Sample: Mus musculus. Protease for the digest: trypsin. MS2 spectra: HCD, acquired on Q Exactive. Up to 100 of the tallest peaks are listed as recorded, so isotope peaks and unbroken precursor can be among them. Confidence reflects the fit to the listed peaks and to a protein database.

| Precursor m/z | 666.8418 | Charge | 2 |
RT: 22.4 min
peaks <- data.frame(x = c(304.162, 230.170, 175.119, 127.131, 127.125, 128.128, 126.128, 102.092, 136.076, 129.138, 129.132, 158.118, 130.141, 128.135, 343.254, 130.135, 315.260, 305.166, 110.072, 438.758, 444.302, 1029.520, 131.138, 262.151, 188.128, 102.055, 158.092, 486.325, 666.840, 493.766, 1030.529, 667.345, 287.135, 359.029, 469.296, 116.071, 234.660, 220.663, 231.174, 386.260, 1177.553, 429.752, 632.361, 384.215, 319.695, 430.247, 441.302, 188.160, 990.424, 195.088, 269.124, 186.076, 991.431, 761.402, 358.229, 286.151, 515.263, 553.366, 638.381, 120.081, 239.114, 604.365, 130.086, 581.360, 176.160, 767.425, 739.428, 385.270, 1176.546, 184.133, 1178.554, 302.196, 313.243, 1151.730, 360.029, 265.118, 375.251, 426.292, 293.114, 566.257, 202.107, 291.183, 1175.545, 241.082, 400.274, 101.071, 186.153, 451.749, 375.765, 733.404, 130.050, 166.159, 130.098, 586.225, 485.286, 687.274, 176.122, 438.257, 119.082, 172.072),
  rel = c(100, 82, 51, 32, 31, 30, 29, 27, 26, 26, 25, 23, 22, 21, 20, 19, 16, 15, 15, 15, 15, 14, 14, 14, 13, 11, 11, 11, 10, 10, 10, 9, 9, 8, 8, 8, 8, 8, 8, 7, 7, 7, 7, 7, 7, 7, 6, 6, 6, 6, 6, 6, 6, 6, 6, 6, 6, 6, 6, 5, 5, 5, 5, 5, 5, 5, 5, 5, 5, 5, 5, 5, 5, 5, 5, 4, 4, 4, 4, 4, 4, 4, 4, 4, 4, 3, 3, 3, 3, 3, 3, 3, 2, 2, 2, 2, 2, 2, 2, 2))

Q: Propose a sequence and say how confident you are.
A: [TMT6plex]-ITHGQ[Deamidated]FDER
How sure: confident, 99%

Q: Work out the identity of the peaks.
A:
175.119,y1
304.162,y2
566.257,y4
990.424,y8
343.254,b1
444.302,b2
581.360,b3
638.381,b4
319.695,b4++
767.425,b5
384.215,b5++
1029.520,b7
515.263,b7++
158.092,y1-NH3
286.151,y2-H2O
287.135,y2-NH3
426.292,b2-H2O
315.260,a1
553.366,a3
739.428,a5
666.840,precursor++
102.055,immonium E
110.072,immonium H
120.081,immonium F
230.170,tag ion
126.128,tag reporter
127.125,tag reporter
127.131,tag reporter
128.128,tag reporter
128.135,tag reporter
129.132,tag reporter
129.138,tag reporter
130.135,tag reporter
130.141,tag reporter
131.138,tag reporter
176.122,y1 isotope
231.174,tag ion isotope
305.166,y2 isotope
667.345,precursor++ isotope
991.431,y8 isotope
1030.529,b7 isotope